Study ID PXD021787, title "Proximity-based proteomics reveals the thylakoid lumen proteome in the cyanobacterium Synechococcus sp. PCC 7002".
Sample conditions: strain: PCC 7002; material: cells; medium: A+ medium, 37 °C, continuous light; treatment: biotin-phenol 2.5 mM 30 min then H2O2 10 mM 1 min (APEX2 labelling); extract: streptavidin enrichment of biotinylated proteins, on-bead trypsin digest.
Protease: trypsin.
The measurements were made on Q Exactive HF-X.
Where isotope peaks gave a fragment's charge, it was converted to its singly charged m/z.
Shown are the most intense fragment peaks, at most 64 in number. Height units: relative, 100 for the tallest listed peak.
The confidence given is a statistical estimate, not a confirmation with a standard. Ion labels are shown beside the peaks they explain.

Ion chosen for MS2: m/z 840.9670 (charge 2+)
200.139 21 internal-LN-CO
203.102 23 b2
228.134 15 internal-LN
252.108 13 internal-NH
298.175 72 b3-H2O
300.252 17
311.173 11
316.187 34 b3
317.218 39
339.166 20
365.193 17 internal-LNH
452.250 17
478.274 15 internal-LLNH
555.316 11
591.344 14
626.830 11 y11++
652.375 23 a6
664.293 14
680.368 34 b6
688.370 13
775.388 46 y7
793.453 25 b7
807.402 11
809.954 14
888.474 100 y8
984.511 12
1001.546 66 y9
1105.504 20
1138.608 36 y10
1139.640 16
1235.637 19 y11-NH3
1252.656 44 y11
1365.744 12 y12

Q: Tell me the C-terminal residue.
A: K, that is, lysine.

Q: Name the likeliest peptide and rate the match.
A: TTLLNHILTNQEGVK
Match probability: 99%
Lower-ranked matches: -